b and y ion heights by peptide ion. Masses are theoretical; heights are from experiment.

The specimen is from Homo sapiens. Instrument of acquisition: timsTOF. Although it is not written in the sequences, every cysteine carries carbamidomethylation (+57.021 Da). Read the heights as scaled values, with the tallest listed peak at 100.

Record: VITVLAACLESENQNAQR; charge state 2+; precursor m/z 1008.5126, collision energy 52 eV
314.207	54	b3
413.276	52	b4
488.258	82	y4
526.360	54	b5
597.397	74	b6
668.434	100	b7
730.359	26	y6
859.402	12	y7
946.434	60	y8
1075.476	54	y9
1348.591	52	y11
1490.665	9	y13

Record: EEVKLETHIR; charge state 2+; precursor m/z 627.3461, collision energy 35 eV
259.092	29	b2
358.161	33	b3
425.262	64	y3
486.256	31	b4
526.310	54	y4
599.340	32	b5
655.352	11	y5
728.383	72	b6
768.436	100	y6
896.531	50	y7
995.600	22	y8

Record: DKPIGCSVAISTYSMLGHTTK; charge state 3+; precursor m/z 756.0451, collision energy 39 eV
244.129	34	b2
341.182	40	b3
349.208	37	y3
394.210	57	y7++
437.726	81	y8++
464.731	67	b9++
486.267	29	y4
511.287	39	b5
519.258	52	y9++
521.273	100	b10++
543.289	13	y5
564.790	47	b11++
613.298	51	y11++
615.313	66	b12++
656.373	33	y6
669.840	72	y12++
671.318	39	b6
705.358	56	y13++
758.350	45	b7
787.413	91	y7
798.409	15	y15++
857.419	35	b8
874.445	95	y8
906.935	32	y17++
928.456	19	b9
1012.003	46	y19++
1037.508	57	y9
1041.540	41	b10
1128.572	14	b11
1138.556	24	y10
1225.588	46	y11

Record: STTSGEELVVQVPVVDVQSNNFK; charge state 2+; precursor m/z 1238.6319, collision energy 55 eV
290.135	72	b3
408.224	29	y3
522.267	73	y4
563.231	66	b6
609.299	76	y5
692.273	62	b7
737.358	60	y6
805.357	100	b8
904.426	73	b9
1003.494	33	b10
1050.521	55	y9
1131.553	42	b11
1230.621	41	b12
1246.643	61	y11
1345.711	54	y12
1473.770	68	y13
1572.838	23	y14

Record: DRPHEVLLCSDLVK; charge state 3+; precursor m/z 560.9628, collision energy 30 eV
246.181	45	y2
318.148	49	b5++
367.683	58	b6++
424.225	100	b7++
474.265	56	y8++
474.292	53	y4
506.247	82	b4
561.324	41	y5
635.290	69	b5
661.812	39	b11++
721.355	69	y6
734.358	74	b6
767.888	61	b13++
834.439	32	y7
847.442	31	b7
947.523	46	y8
960.526	11	b8
1046.591	6	y9
1435.700	23	b12

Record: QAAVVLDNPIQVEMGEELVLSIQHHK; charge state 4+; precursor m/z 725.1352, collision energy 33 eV
370.208	62	b4
697.388	98	b7
749.405	22	y6
760.898	100	y13++
811.431	12	b8
825.419	86	y14++
862.489	48	y7
938.983	75	y16++
961.558	44	y8
1074.642	15	y9

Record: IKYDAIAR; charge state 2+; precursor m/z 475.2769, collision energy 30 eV
359.240	13	y3
405.250	6	b3
430.277	22	y4
545.304	30	y5
704.398	4	b6
708.367	100	y6
775.435	6	b7
836.462	30	y7

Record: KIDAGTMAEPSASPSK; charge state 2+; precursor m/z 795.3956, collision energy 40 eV
331.198	75	y3
418.230	43	y4
485.272	48	b5
788.397	82	b8
802.394	88	y8
917.440	21	b9
1004.472	53	y10
1172.562	7	b12
1259.594	100	b13
1461.689	18	y15

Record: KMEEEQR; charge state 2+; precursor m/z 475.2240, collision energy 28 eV
260.143	44	b2
303.178	35	y2
432.220	49	y3
518.228	38	b4
561.263	41	y4
647.271	35	b5
690.305	69	y5
821.346	100	y6

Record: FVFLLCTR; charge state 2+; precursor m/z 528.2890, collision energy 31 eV
394.213	57	b3
436.197	53	y3
507.297	37	b4
549.281	93	y4
662.365	50	y5
809.434	100	y6
908.502	6	y7

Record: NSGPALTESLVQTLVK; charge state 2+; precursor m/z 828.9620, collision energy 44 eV
246.181	56	y2
359.265	60	y3
427.194	77	b5
460.313	64	y4
540.278	31	b6
588.372	25	y5
641.325	100	b7
687.440	35	y6
770.368	58	b8
800.524	34	y7
857.400	84	b9
887.556	77	y8
1016.599	83	y9
1117.646	84	y10
1230.730	50	y11
1455.842	7	y14